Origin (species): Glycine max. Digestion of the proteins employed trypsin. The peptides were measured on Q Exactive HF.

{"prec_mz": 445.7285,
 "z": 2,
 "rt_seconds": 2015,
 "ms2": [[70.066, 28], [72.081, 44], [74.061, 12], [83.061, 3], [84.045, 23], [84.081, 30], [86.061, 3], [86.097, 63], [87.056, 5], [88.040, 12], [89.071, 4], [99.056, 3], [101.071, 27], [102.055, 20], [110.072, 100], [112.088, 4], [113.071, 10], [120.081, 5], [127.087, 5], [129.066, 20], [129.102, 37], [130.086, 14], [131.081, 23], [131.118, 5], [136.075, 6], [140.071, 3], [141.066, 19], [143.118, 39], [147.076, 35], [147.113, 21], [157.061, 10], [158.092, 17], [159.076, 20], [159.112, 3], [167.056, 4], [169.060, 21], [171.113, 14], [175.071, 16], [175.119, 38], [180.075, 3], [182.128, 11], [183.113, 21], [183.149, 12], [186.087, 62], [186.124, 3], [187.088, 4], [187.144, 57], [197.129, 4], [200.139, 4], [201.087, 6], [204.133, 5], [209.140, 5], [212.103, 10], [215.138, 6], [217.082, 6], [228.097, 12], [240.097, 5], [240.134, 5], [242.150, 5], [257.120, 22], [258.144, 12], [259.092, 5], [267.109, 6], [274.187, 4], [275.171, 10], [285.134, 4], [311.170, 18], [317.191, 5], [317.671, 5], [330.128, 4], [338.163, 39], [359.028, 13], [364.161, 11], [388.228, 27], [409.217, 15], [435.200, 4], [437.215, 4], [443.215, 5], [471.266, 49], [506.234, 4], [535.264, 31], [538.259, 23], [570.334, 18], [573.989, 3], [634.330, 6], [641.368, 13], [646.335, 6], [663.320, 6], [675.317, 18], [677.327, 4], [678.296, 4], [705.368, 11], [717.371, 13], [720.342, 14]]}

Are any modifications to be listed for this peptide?
Yes, modified as follows: oxidation on M5.

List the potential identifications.
1. ANAVM[+15.9949]AAAR | 99%

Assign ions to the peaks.
175.119 [y1 +R] | 317.191 [y3 +AA] | 388.228 [y4 +A] | 535.264 [y5 +M[+15.9949]] | 634.330 [y6 +V] | 317.671 [y6^2] | 705.368 [y7 +A] | 186.087 [b2 +AN] | 257.120 [b3 +A] | 471.266 [y5-64] | 570.334 [y6-64] | 641.368 [y7-64] | 169.060 [b2-17] | 240.097 [b3-17] | 158.092 [a2] | 437.215 [p-17^2] | 72.081 [immonium V] | 87.056 [immonium N] | 112.088 [immonium R-17] | 187.088 [b2 M+1]

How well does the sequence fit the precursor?
From the calculated m/z, 445.7293, an error of -1.7 ppm follows.

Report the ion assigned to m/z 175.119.
That peak, m/z 175.119, is y1: the last residue (R), charge 1+.